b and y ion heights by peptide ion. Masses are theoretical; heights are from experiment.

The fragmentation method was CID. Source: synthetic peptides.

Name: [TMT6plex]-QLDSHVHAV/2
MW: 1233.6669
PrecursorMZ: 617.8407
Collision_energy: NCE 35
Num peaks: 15
326.182 170 y3
358.229 20 b1
405.719 80 b5++
425.251 40 y4
455.253 50 b6++
471.313 10 b2
523.783 999 b7++
559.301 969 b8++
562.310 20 y5
586.340 380 b3
649.342 170 y6
673.372 20 b4
810.431 170 b5
877.453 10 y8
909.499 539 b6

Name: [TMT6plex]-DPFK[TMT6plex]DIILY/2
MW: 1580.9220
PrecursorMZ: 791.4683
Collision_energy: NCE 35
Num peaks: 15
295.165 10 y2
345.197 240 b1
473.792 40 b4++
531.305 779 b5++
587.847 500 b6++
589.318 20 b3
619.373 10 y8++
636.360 70 y5
644.389 939 b7++
700.931 999 b8++
993.618 10 y6
1061.603 20 b5
1174.687 20 b6
1237.739 300 y8
1287.771 20 b7

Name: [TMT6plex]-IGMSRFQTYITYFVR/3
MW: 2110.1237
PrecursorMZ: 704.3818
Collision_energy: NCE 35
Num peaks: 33
343.254 173 b1
387.728 288 b5++
400.276 77 b2
421.256 77 y3
461.263 38 b6++
525.292 115 b7++
531.316 173 b3
575.816 173 b8++
584.319 154 y4
595.814 38 y9++
618.348 115 b4
657.347 250 b9++
669.348 58 y10++
685.367 519 y5
713.889 327 b10++
747.399 58 y11++
764.413 845 b11++
774.449 38 b5
790.915 96 y12++
798.451 327 y6
845.945 768 b12++
856.435 38 y13++
884.946 999 y14++
919.479 768 b13++
921.518 38 b6
961.514 384 y7
969.013 577 b14++
1049.576 19 b7
1062.562 250 y8
1150.624 77 b8
1190.620 77 y9
1337.689 115 y10
1426.771 19 b10

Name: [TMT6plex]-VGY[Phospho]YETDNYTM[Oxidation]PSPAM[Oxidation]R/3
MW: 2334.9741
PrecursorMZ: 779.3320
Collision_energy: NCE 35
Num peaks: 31
322.154 21 y2
329.239 21 b1
337.668 82 y6++
386.260 21 b2
393.191 21 y3
411.186 51 y7++
461.710 82 y8++
490.244 226 y4
543.241 62 y9++
577.276 62 y5
600.263 31 y10++
629.290 31 b3
674.329 999 y6
708.300 319 y12++
772.821 41 y13++
792.353 51 b4
821.364 185 y7
854.353 10 y14++
921.396 103 b5
922.412 175 y8
975.868 41 y15++
1004.379 51 y16++
1022.443 72 b6
1085.475 31 y9
1137.470 93 b7
1199.518 41 y10
1251.513 72 b8
1414.577 165 b9
1415.593 103 y12
1515.624 21 b10
1662.660 31 b11

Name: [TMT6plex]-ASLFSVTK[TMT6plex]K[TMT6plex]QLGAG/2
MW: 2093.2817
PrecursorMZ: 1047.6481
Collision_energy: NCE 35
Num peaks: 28
388.239 60 b2
501.323 130 b3
580.382 20 y7++
630.906 60 y8++
646.903 20 b8++
648.392 120 b4
680.440 20 y9++
723.956 30 y10++
735.424 100 b5
797.490 90 y11++
802.498 160 y6
825.531 420 b9++
834.492 180 b6
854.032 40 y12++
889.561 999 b10++
897.548 120 y13++
935.540 60 b7
946.103 470 b11++
974.614 579 b12++
1010.132 300 b13++
1159.756 110 y7
1260.804 190 y8
1292.798 70 b8
1359.872 80 y9
1446.904 140 y10
1593.973 100 y11
1707.057 20 y12
1794.089 60 y13

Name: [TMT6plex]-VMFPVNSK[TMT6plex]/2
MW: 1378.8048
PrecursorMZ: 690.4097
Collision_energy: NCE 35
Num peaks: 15
329.239 300 b1
376.276 100 y1
387.240 20 y5++
460.279 430 b2
460.774 70 y6++
463.308 90 y2
577.351 160 y3
607.348 629 b3
704.400 20 b4
773.472 999 y5
803.469 70 b5
917.512 50 b6
920.540 350 y6
1004.544 50 b7
1051.581 440 y7

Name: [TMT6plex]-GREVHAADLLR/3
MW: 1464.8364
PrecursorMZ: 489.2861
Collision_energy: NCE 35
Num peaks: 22
175.119 100 y1
201.147 10 y3++
222.150 10 b2++
287.192 50 b1
288.203 20 y2
336.206 20 b4++
398.227 60 y7++
401.287 370 y3
404.735 200 b5++
440.254 60 b6++
447.761 60 y8++
475.772 60 b7++
516.314 20 y4
533.286 999 b8++
572.335 20 b3
587.351 70 y5
590.333 370 y10++
646.370 300 b10++
658.388 90 y6
671.404 80 b4
795.447 20 y7
894.516 20 y8

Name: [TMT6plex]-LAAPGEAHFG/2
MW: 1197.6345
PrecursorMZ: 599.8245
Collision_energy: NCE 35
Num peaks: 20
223.108 10 y2
343.254 30 b1
357.664 20 y7++
360.167 70 y3
414.291 40 b2
428.701 10 y9++
431.204 80 y4
485.328 140 b3
488.774 999 b8++
560.246 40 y5
562.309 639 b9++
582.381 140 b4
617.268 10 y6
639.403 30 b5
714.321 70 y7
768.445 220 b6
785.358 30 y8
839.482 410 b7
856.395 20 y9
976.541 30 b8

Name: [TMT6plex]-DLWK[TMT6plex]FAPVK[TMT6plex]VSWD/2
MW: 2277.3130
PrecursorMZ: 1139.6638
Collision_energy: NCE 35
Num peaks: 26
345.197 50 b1
458.281 50 b2
644.361 50 b3
658.892 20 b7++
708.426 40 b8++
817.987 80 y10++
863.482 160 y5
887.055 769 b9++
911.027 80 y11++
936.589 779 b10++
962.551 50 y6
967.569 999 y12++
980.105 450 b11++
1001.618 310 b4
1059.604 899 y7
1073.145 340 b12++
1130.641 100 y8
1148.687 150 b5
1219.724 410 b6
1277.709 250 y9
1316.777 20 b7
1415.845 120 b8
1634.967 90 y10
1773.103 10 b9
1821.046 60 y11
1934.130 40 y12

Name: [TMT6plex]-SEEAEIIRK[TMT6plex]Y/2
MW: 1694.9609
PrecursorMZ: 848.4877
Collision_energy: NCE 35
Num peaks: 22
317.202 132 b1
446.245 490 b2
461.308 132 y5++
539.339 509 y2
561.348 339 y7++
575.287 773 b3
579.322 207 b8++
625.869 622 y8++
646.325 302 b4
690.390 75 y9++
695.440 283 y3
757.951 773 b9++
775.367 999 b5
808.524 358 y4
888.451 490 b6
921.608 735 y5
1001.535 358 b7
1050.651 264 y6
1121.688 829 y7
1157.636 358 b8
1250.731 339 y8
1379.773 226 y9

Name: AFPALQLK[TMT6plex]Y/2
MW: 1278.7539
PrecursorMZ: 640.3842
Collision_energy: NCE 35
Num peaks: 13
387.203 20 b4
500.287 100 b5
531.331 659 y7++
539.339 150 y2
549.847 999 b8++
604.866 10 y8++
628.345 70 b6
652.423 110 y3
741.429 110 b7
780.482 110 y4
893.566 30 y5
964.603 10 y6
1061.656 30 y7